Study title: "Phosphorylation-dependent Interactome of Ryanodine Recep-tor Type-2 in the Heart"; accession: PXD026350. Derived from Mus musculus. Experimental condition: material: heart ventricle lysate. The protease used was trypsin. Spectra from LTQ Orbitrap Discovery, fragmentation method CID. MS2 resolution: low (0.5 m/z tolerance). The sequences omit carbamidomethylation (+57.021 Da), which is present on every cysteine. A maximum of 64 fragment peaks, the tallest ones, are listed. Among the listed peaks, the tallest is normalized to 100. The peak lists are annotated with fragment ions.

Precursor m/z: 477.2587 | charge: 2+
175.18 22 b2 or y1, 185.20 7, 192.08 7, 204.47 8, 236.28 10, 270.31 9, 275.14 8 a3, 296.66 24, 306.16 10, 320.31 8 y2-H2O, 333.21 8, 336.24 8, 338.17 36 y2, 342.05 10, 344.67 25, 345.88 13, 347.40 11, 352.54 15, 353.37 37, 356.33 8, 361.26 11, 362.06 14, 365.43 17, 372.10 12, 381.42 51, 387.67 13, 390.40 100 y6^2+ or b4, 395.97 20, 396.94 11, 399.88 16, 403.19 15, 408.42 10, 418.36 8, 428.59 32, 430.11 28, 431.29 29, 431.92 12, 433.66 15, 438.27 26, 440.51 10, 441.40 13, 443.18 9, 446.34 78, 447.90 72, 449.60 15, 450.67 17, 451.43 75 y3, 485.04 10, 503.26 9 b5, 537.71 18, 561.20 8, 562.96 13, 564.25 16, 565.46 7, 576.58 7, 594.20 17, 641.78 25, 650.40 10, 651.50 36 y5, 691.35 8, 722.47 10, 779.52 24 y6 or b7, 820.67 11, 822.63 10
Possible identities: {"SSQSLLYR": 0.50, "SSQSILYR": 0.50}
These differ only by I and L, which have the same mass.